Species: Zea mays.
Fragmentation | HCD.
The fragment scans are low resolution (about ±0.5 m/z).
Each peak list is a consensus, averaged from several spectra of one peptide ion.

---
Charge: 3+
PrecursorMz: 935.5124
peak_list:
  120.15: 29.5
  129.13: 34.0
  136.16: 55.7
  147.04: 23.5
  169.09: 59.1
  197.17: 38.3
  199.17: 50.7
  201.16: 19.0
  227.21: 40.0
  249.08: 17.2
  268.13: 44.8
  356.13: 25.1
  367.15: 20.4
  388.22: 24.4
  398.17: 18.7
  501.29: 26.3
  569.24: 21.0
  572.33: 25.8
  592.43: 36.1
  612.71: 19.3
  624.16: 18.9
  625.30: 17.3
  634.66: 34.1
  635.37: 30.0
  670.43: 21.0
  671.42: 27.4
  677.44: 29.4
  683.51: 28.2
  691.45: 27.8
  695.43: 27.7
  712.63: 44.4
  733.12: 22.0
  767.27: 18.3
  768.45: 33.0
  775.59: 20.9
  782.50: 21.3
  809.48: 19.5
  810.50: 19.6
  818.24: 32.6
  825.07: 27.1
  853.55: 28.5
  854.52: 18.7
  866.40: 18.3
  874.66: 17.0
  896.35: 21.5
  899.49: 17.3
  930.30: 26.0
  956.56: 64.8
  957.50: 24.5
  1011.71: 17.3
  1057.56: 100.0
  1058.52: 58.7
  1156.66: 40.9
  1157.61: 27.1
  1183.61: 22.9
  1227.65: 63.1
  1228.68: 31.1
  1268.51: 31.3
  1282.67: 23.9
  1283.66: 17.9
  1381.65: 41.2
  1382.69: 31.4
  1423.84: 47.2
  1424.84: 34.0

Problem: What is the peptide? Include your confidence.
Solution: LLEMHANSKEDIPVAVTGDIVALAGLK
Estimated confidence: 0.99

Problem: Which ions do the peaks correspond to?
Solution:
129.13,y1-H2O
147.04,y1
199.17,a2
227.21,b2
356.13,b3
388.22,y4
501.29,y5
572.33,y6
624.16,b5
634.66,b11++
671.42,y7
691.45,b12++
695.43,b6
712.63,y15++
809.48,b7
825.07,b15++
874.66,b16++
896.35,b8
899.49,y9
956.56,y10
957.50,y10 M+1
1057.56,y11
1058.52,y11 M+1
1156.66,y12
1157.61,y12 M+1
1227.65,y13
1228.68,y13 M+1
1268.51,b11
1381.65,b12
1382.69,b12 M+1
1423.84,y15
1424.84,y15 M+1

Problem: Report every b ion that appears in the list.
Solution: b2, b3, b5, b6, b7, b8, b11, b12, b15 and b16.

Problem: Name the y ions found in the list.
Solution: y1, y4, y5, y6, y7, y9, y10, y11, y12, y13 and y15.

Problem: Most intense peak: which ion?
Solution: m/z 1057.56 represents y11, namely the last 11 residues (TGDIVALAGLK), charge 1+.

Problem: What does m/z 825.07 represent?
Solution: Peak at m/z 825.07, assigned b15++: the first 15 residues (LLEMHANSKEDIPVA), charge 2+.